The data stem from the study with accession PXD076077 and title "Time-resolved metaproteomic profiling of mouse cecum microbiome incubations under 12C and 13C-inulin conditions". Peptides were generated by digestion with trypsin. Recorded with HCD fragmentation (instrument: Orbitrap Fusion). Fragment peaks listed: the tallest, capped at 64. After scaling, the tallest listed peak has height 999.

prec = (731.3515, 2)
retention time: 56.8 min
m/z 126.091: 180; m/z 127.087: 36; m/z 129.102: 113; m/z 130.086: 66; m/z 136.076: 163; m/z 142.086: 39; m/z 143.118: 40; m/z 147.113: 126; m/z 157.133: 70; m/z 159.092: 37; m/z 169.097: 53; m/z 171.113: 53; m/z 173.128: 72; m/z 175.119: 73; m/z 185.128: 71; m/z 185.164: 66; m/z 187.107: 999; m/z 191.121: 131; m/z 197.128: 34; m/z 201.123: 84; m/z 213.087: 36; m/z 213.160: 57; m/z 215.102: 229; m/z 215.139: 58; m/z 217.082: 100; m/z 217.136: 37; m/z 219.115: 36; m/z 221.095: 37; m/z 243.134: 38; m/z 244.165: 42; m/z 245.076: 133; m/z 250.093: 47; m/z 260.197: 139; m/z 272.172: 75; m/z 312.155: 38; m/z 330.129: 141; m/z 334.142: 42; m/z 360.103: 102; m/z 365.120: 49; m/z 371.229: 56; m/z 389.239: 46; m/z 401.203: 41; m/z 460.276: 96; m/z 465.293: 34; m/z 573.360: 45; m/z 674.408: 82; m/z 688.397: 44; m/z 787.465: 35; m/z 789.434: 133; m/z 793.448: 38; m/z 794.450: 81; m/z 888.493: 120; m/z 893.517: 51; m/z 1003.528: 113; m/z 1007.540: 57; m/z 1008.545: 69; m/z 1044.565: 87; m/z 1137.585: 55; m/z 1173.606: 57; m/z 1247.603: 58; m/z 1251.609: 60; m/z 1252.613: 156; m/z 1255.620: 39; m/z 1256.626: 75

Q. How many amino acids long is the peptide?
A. It contains 13 residues.

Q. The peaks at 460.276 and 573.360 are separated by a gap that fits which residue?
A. Between the peaks lies a gap of 113.084, matching leucine or isoleucine (L/I), for which the residue mass is 113.084.

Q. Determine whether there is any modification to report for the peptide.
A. No, none to report.

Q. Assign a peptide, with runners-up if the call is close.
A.
- DVDEDVDTLAELK, very high

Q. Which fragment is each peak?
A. y1-H2O (129.102), y1-NH3 (130.086), y1 (147.113), int. LA-CO (157.133), int. LA (185.128), a2 (187.107), int. TL-H2O (197.128), b2 (215.102), int. TL (215.139), int. DT (217.082), int. EL (243.134), int. DE (245.076), y2 (260.197), b3 (330.129), int. DED (360.103), y3-H2O (371.229), y3 (389.239), int. DTLA (401.203), y4 (460.276), y5 (573.360), y6 (674.408), y7 (789.434), y9 (1003.528), y11 (1247.603)

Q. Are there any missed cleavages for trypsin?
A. Zero missed sites.

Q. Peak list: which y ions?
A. y1, y2, y3, y4, y5, y6, y7, y9 and y11.

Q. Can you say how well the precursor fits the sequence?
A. Referenced to the computed m/z of 731.3514, the error is +0.1 ppm.

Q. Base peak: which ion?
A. m/z 187.107 is due to a2, that is, the first 2 residues (DV), charge 1+, minus CO.